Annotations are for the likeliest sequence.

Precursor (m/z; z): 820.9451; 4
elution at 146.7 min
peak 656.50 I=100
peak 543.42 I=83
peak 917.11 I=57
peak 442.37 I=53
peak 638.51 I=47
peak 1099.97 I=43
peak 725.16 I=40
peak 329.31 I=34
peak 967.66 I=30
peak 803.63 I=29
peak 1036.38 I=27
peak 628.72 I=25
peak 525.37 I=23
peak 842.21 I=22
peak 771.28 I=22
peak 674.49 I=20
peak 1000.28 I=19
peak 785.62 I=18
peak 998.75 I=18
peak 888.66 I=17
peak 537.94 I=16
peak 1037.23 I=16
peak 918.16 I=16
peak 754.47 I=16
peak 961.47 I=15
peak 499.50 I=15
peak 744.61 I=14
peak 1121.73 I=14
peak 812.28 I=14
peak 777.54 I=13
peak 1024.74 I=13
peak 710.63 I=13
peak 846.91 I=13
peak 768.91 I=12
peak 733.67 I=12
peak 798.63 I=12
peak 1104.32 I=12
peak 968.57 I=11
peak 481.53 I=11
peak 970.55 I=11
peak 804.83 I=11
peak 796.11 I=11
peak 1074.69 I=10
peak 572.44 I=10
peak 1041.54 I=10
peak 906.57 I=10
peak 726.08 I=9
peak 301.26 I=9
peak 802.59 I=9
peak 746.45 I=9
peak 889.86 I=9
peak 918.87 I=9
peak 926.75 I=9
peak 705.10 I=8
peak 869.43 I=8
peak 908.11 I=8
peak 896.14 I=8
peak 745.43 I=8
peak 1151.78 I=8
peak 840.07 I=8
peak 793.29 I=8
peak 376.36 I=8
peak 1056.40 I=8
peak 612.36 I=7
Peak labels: [(329.31, "y5^2"), (754.47, "y6"), (869.43, "y7"), (970.55, "y8"), (1041.54, "y9"), (710.63, "y12^2"), (802.59, "y14^2"), (888.66, "y16^2"), (917.11, "y17^2"), (967.66, "y18^2"), (1104.32, "y20^2"), (301.26, "b1"), (961.47, "b7"), (1074.69, "b8"), (725.16, "b11^2"), (896.14, "b15^2"), (1000.28, "b17^2"), (793.29, "y14-H2O^2")]
Peptide candidates:
1) (+229.16)-ALALEYALC(+57.02)LTGDGLAHLQATDPQQLLR	0.99
Modifications: a TMT 6/10/11-plex tag on the N-terminus and carbamidomethylation on C9; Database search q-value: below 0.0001; Protein match: Endoplasmic reticulum transmembrane helix translocase (ATP13A1, Q9HD20); Location: 802-829; Organism: Homo sapiens; Order taken from the database: L2-A7, C9-L10, D13-G14, L18-Q19, Q24-R28

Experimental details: Sample species: Homo sapiens. Digestion of the proteins employed trypsin. Instrument used: Orbitrap Fusion. Fragmentation used: CID. Fragments were measured at unit resolution, so match them within 0.5 m/z.